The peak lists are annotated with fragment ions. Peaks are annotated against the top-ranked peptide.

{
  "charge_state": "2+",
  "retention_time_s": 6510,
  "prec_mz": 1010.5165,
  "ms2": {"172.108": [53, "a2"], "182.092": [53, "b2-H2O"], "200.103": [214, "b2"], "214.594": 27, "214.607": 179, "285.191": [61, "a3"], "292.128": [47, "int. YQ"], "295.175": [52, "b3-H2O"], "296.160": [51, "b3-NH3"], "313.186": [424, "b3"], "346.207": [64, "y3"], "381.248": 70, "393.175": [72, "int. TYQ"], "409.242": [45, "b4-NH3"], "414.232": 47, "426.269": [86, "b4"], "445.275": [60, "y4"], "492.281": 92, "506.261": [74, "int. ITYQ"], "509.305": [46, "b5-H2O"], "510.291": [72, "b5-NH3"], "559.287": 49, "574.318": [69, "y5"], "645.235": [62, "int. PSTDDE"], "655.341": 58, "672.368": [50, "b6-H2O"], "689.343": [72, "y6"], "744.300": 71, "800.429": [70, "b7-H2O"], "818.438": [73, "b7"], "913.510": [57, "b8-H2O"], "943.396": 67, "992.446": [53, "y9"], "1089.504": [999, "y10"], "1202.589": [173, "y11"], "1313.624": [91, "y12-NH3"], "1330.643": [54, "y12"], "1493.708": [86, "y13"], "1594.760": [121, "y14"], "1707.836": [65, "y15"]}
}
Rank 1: QAIITYQIPSTDDEVAQK, probability 0.99
Chemical formula: C88H142N22O32 | Monoisotopic mass: 2019.0161 Da | Error: +1.2 ppm | Explained intensity: 84% | Bonds covered: 12 of 17 | Stretches of unproven order: Q1-A2, S10-D12, A16-K18

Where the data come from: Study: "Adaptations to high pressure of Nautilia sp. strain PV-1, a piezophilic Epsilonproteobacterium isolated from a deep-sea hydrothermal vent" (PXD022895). The specimen is from Nautilia sp. PV-1. Recorded for this sample: strain: PV-1; material: cells; genome: NZ_CP026530. Protease: trypsin. Source instrument: Q Exactive HF.